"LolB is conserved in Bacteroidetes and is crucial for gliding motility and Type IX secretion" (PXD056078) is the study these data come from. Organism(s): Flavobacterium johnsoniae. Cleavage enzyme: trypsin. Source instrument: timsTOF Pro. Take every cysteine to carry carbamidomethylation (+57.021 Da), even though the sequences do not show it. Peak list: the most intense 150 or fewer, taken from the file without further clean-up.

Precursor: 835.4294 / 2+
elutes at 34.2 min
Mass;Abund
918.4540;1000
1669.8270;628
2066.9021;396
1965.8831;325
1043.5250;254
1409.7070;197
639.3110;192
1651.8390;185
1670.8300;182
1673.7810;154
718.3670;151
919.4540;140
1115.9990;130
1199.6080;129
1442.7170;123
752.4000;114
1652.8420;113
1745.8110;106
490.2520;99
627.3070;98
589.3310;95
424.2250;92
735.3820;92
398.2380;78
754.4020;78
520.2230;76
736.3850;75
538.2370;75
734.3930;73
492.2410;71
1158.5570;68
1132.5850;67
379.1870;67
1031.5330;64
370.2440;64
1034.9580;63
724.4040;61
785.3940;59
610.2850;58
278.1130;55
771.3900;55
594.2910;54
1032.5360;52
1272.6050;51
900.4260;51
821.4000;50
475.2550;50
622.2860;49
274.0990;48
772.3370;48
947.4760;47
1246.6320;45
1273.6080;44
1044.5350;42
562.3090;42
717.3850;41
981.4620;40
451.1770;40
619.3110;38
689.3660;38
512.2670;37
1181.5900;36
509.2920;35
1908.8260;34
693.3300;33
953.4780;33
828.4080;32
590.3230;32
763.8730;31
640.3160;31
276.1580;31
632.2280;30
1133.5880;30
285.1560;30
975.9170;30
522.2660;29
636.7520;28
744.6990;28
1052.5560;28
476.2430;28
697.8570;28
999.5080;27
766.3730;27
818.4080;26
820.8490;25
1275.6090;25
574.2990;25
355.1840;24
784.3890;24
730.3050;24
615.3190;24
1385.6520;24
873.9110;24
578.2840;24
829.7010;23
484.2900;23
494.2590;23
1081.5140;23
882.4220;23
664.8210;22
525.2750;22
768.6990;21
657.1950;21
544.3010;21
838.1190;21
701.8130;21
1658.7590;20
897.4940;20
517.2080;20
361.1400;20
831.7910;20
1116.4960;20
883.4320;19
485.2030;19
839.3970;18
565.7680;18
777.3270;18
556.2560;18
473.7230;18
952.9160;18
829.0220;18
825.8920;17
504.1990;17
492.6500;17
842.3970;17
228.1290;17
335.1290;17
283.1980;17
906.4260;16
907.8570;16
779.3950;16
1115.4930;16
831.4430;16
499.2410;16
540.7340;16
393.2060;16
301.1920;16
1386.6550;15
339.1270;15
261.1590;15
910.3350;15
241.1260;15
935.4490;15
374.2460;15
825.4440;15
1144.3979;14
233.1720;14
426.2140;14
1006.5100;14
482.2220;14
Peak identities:
| m/z | ion |
|---|---|
| 276.1580 | y(2) |
| 475.2550 | y(5) |
| 821.4000 | y(9) |
| 918.4540 | y(10) |
| 1031.5330 | y(11) |
| 1132.5850 | y(12) |
| 1246.6320 | y(13) |
| 1409.7070 | y(14) |
| 261.1590 | b(2) |
| 424.2250 | b(3) |
| 639.3110 | b(5) |
| 752.4000 | b(6) |
| 622.2860 | b(5)-NH3 |
| 734.3930 | b(6)-H2O |
| 735.3820 | b(6)-NH3 |
| 831.4430 | b(7)-H2O |
| 724.4040 | a(6) |
| 640.3160 | b(5) 13C |
| 736.3850 | b(6)-NH3 13C |
| 919.4540 | y(10) 13C |
| 1032.5360 | y(11) 13C |
| 1133.5880 | y(12) 13C |
Possible sequences:
- FIYNTLPGTTSAAGEK, probability 0.99
PTMs: none | Calculated mass: 1668.8359 Da | Intensity explained: 28% | Bonds covered: 8 of 15 | Peptide ends: one end was not made by the enzyme | Order not fixed by the main ion series: F1-I2, G8-S11, A12-G14, E15-K16